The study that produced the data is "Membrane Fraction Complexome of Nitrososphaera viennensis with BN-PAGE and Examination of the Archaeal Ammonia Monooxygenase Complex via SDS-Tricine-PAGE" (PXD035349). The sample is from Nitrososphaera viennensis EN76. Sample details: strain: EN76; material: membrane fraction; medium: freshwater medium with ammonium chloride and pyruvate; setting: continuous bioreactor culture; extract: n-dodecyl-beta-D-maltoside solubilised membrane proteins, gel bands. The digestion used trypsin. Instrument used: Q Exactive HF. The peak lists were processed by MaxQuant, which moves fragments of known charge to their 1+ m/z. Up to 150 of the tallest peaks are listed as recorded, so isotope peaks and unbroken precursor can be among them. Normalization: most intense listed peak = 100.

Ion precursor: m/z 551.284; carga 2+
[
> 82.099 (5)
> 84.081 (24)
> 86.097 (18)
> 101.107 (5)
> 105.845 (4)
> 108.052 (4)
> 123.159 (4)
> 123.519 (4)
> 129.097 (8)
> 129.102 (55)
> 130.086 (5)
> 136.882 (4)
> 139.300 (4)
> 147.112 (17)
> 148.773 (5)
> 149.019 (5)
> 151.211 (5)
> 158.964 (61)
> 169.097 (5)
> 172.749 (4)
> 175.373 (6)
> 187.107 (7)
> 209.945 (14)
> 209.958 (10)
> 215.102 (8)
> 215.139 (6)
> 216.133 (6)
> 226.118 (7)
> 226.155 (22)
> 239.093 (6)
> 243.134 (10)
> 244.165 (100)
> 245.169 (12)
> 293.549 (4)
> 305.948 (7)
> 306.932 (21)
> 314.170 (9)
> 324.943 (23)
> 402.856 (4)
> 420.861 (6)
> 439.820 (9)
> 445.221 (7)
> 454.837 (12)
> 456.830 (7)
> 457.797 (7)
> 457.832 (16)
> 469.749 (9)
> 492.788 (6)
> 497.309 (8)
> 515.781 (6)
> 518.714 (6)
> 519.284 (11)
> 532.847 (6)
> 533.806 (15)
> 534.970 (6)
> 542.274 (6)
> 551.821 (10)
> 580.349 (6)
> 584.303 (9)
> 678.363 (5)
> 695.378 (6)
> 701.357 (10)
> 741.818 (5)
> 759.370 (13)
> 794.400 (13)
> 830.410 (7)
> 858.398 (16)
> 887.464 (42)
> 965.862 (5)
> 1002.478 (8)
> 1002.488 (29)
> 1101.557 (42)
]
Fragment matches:
imm(K-17) 84.081
imm(K) 101.107
y(1)-18 129.102
y(1)-17 130.086
y(1) 147.112
a(2) 187.107
b(2) 215.102
y(2)-18 226.155
y(2) 244.165
y(2) M+1 245.169
y(5) 497.309
parent-64^2+ 519.284
parent-18^2+ 542.274
y(7) 759.370
b(8)-64 794.400
a(8) 830.410
b(8) 858.398
y(8) 887.464
y(9) 1002.488
parent 1101.557
Possible sequences: {"VDKDM[+15.9949]GPVPK": "high, 99%"}
PTMs: oxidation on M5
Share of listed intensity explained: 49%
Backbone bonds with an ion: 6 of 9
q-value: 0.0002
Protein: Uncharacterized protein (NVIE_005440, A0A060HGM8)
Residues: 159-168
Protein's organism: Nitrososphaera viennensis
Stretches of unproven order: D4-M5, G6-V8